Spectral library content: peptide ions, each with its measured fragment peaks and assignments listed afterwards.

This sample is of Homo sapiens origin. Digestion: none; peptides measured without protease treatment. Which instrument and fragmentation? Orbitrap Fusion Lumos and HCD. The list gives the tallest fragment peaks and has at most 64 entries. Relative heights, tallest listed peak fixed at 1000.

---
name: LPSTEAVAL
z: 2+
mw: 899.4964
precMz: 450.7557
mz: [110.071, 115.087, 120.081, 123.117, 129.102, 132.102, 136.076, 143.094, 157.133, 159.092, 159.113, 166.061, 166.086, 171.113, 175.119, 178.217, 183.149, 184.133, 185.128, 185.165, 187.144, 197.128, 201.087, 201.123, 202.107, 203.139, 211.144, 215.139, 216.123, 229.154, 237.123, 251.150, 253.093, 280.166, 284.683, 298.177, 320.171, 332.149, 338.182, 345.240, 348.166, 351.206, 352.198, 366.176, 381.214, 387.173, 387.199, 389.167, 393.751, 480.280, 487.262, 522.315, 528.264, 571.313, 581.292, 599.302, 609.326, 620.351, 627.336, 670.378, 671.379, 684.382, 698.371, 732.453]
intensity: [208, 74, 323, 165, 208, 1000, 222, 98, 104, 97, 101, 97, 86, 72, 164, 81, 142, 111, 97, 81, 161, 158, 98, 104, 202, 271, 158, 179, 88, 166, 148, 343, 72, 86, 109, 170, 395, 86, 496, 70, 124, 81, 86, 81, 103, 223, 273, 87, 245, 71, 145, 123, 149, 73, 116, 275, 121, 113, 411, 142, 149, 83, 389, 91]
ion: [null, null, null, null, null, "y1", null, null, null, null, null, null, null, null, null, null, "a2", null, "y2-H2O", null, null, null, null, null, null, "y2", "b2", null, null, null, null, null, null, "b3-H2O", null, "b3", null, null, null, null, null, null, null, null, "b4-H2O", null, null, "internal STEA", null, null, null, null, "b5", "a6", "b6-H2O", "b6", null, null, null, "a7", null, null, "b7", null]
P(correct): 0.99

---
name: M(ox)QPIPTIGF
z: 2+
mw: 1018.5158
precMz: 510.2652
mz: [110.071, 120.081, 129.102, 132.102, 133.086, 136.076, 143.118, 157.133, 165.069, 166.086, 171.113, 173.129, 177.102, 178.220, 181.097, 183.149, 184.073, 185.128, 187.108, 187.144, 199.108, 199.181, 201.124, 205.097, 211.144, 213.160, 217.082, 223.108, 228.171, 233.165, 261.159, 276.101, 279.170, 292.129, 294.181, 316.150, 319.671, 336.192, 373.154, 376.213, 389.812, 391.234, 409.245, 444.246, 458.243, 468.226, 486.238, 520.350, 534.294, 539.319, 557.329, 587.287, 619.418, 620.339, 666.328, 684.339, 686.390, 704.398, 741.456, 779.414, 795.642, 797.423, 818.487, 835.492]
intensity: [35, 440, 157, 149, 55, 105, 35, 564, 74, 648, 66, 80, 231, 38, 65, 64, 1000, 193, 43, 34, 54, 55, 52, 41, 58, 41, 71, 606, 78, 73, 55, 304, 58, 35, 75, 66, 35, 58, 87, 46, 67, 76, 52, 68, 112, 38, 471, 71, 102, 43, 176, 36, 102, 34, 234, 263, 43, 154, 38, 54, 72, 78, 38, 214]
ion: [null, "Imm-F", null, null, null, null, null, null, null, "y1", null, null, null, null, null, null, null, null, null, null, null, null, null, "y2-H2O", null, null, null, "y2", null, null, null, "b2", null, null, null, null, null, "y3", "b3", null, null, null, "internal PIPT", null, "a4", "b4-H2O", "b4", null, "y5", null, null, null, null, "b6-CH4SO", "b6-H2O", "b6", null, null, null, "b7-H2O", null, "b7", null, null]
P(correct): 0.99

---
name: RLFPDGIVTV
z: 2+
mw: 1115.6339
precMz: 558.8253
mz: [110.071, 118.086, 120.081, 129.102, 130.065, 132.102, 133.065, 133.086, 136.076, 143.118, 157.134, 159.092, 166.086, 173.128, 182.081, 183.113, 185.128, 187.107, 199.180, 201.123, 216.123, 219.134, 229.118, 245.186, 300.192, 318.203, 356.180, 377.223, 386.228, 400.227, 417.261, 422.239, 436.237, 457.690, 500.285, 522.897, 524.307, 524.877, 540.908, 549.818, 556.312, 572.280, 629.341, 671.350, 677.264, 685.389, 686.361, 771.451, 781.435, 784.444, 798.461, 799.446, 843.471, 854.445, 863.510, 870.520, 871.539, 872.470, 898.515, 916.531, 955.539, 971.567, 981.554, 999.561]
intensity: [37, 69, 77, 68, 30, 35, 30, 21, 50, 17, 48, 58, 46, 180, 18, 37, 18, 17, 18, 270, 22, 656, 18, 29, 40, 23, 19, 27, 19, 17, 66, 20, 18, 22, 88, 30, 23, 27, 108, 50, 19, 40, 133, 42, 17, 72, 401, 285, 28, 17, 25, 1000, 27, 18, 28, 422, 175, 88, 831, 17, 23, 25, 77, 94]
ion: [null, "y1", "Imm-F", null, null, null, null, null, null, null, null, null, null, null, null, null, null, null, null, "y2-H2O", null, "y2", null, null, "y3-H2O", "y3", null, null, null, "b7++", "b3", null, null, null, "b9++", null, null, null, null, "parent-H2O++", null, null, "b5", null, null, null, "b6", "a7", "b7-H2O", null, null, "b7", null, null, null, "a8", null, null, "b8", null, null, "a9", "b9-H2O", "b9"]
P(correct): 0.99